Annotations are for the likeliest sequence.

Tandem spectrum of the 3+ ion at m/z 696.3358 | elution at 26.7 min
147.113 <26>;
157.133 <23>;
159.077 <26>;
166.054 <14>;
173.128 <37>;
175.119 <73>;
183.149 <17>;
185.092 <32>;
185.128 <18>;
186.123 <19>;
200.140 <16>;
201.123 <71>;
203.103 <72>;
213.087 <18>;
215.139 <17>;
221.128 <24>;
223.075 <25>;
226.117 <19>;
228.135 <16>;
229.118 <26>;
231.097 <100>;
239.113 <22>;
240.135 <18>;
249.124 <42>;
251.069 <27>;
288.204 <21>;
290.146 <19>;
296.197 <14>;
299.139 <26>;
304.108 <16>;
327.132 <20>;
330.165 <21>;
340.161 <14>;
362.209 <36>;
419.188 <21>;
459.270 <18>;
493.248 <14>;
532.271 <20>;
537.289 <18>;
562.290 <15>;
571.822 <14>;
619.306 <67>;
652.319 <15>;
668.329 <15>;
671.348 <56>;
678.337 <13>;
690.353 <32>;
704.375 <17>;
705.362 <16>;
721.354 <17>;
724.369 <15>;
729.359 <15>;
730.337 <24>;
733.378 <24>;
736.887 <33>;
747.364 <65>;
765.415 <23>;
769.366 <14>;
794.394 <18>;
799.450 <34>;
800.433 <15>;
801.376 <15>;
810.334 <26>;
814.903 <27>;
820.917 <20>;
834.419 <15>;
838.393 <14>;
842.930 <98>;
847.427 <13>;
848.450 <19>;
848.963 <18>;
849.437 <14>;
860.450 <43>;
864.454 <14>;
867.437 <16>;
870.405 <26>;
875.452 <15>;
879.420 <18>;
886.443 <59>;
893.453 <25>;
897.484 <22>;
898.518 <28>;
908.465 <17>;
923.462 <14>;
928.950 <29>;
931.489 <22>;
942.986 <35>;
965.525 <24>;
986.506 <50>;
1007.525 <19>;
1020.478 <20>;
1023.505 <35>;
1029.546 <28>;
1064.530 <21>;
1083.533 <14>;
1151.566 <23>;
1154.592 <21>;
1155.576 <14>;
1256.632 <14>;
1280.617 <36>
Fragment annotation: 175.119 y1 +R | 290.146 y2 +D | 419.188 y3 +E | 532.271 y4 +I | 619.306 y5 +S | 747.364 y6 +Q | 860.450 y7 +L | 1023.505 y8 +Y | 1151.566 y9 +Q | 1280.617 y10 +E | 733.378 y12²⁺ +GK | 814.903 y13²⁺ +Y | 879.420 y14²⁺ +E | 928.950 y15²⁺ +V | 231.097 b2 +TE | 330.165 b3 +V | 729.359 y6-H2O | 730.337 y6-NH3 | 724.369 y12-H2O²⁺ | 870.405 y14-H2O²⁺ | 213.087 b2-H2O | 769.366 b13-H2O²⁺ | 203.103 a2
Peptide: TEVEYGKEQYLQSIEDR - very strong, 99%
Mods: none | Elemental formula: C90H139N23O34 | Cleavages seen: 14 of 16 | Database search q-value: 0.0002 | Observed mass: 2085.986 Da | Order not shown by the fragments: T1-E2, G6-K7

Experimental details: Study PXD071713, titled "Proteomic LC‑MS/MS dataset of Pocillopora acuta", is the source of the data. The specimen is from Pocillopora acuta. Sample details: material: whole larvae (pool of 10); time: planula larva. The protease used was trypsin. MS instrument: Q Exactive HF | fragmentation: HCD.